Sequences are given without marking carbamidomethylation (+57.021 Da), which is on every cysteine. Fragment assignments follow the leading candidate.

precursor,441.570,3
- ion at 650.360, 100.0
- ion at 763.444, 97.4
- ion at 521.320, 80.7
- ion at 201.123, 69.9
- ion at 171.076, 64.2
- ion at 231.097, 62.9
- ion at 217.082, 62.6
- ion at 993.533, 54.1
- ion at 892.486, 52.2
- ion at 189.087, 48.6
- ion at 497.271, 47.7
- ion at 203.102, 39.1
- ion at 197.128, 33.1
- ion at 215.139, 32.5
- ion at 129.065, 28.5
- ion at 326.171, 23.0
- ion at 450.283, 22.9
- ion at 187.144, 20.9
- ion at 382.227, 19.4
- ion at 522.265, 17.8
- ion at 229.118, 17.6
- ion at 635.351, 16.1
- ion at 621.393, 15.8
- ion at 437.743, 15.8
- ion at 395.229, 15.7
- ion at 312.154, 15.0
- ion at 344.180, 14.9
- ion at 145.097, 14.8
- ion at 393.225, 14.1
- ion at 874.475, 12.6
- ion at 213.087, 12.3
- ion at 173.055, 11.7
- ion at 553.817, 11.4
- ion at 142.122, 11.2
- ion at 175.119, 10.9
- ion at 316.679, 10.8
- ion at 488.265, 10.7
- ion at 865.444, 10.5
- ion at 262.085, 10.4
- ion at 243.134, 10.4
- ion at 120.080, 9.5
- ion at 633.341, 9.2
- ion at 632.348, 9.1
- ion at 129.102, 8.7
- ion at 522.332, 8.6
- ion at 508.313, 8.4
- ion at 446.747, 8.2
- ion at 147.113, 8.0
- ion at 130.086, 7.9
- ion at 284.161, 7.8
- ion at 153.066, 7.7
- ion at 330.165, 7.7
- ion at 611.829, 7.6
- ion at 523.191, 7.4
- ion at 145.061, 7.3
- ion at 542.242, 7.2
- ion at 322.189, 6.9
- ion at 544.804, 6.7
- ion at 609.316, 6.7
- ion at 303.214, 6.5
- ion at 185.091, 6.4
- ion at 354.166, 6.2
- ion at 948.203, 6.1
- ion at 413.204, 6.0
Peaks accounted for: no ion series assigned
Plausible peptides: no confident match
Measured neutral mass: 1321.688 Da

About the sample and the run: The proteins had been digested by trypsin. The spectra come from Q Exactive, and fragmentation was by HCD.